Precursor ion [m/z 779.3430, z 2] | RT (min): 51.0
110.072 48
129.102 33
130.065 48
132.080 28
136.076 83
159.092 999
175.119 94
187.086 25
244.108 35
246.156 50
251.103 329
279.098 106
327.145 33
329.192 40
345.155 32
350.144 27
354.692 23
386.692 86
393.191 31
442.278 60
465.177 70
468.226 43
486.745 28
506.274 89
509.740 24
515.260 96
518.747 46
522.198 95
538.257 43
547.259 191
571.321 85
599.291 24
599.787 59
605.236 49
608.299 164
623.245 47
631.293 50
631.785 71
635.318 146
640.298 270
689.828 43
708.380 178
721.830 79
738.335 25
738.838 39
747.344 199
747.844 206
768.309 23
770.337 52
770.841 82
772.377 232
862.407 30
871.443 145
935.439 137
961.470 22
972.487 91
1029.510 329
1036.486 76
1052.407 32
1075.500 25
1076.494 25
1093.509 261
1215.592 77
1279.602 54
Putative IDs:
1. DYWGTYHELM(+15.99)AR (0.99)
Elemental formula: C70H96N18O21S
Calculated mass: 1556.6718 Da
Intensity explained: 93%
Bond coverage: 11 of 11
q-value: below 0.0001
Protein's organism: Paracoccus denitrificans
Precursor neutral mass: 1556.671 Da
Residues the ladder does not order: none
Peaks accounted for:
- 110.07: immonium H
- 136.08: immonium Y
- 159.09: immonium W
- 175.12: y1
- 244.11: internal WG
- 246.16: y2
- 251.10: a2
- 279.10: b2
- 327.15: internal WGT-H2O
- 329.19: y3-CH4SO
- 345.16: internal WGT
- 354.69: y6-CH4SO²⁺
- 386.69: y6²⁺
- 393.19: y3
- 442.28: y4-CH4SO
- 465.18: b3
- 468.23: y7²⁺
- 486.75: y8-CH4SO²⁺
- 506.27: y4
- 509.74: y8-H2O²⁺
- 515.26: y9-CH4SO²⁺
- 518.75: y8²⁺
- 522.20: b4
- 538.26: y9-H2O²⁺
- 547.26: y9²⁺
- 571.32: y5-CH4SO
- 605.24: b5-H2O
- 608.30: y10-CH4SO²⁺
- 623.25: b5
- 631.29: y10-H2O²⁺
- 631.79: y10-NH3²⁺
- 635.32: y5
- 640.30: y10²⁺
- 689.83: y11-CH4SO²⁺
- 708.38: y6-CH4SO
- 721.83: y11²⁺
- 747.34: prec-CH4SO²⁺
- 747.84: prec-CH4SO²⁺ iso1
- 770.34: prec-H2O²⁺
- 770.84: prec-H2O²⁺ iso1
- 772.38: y6
- 871.44: y7-CH4SO
- 935.44: y7
- 972.49: y8-CH4SO
- 1029.51: y9-CH4SO
- 1036.49: y8
- 1052.41: b8
- 1075.50: y9-H2O
- 1076.49: y9-H2O iso1
- 1093.51: y9
- 1215.59: y10-CH4SO

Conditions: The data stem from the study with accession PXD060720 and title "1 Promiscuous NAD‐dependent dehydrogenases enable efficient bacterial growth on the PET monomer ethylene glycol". Sample organism: Paracoccus denitrificans SD1. The sample: material: cells. enzyme=trypsin. Instrument: Orbitrap Exploris 480; fragmentation: HCD.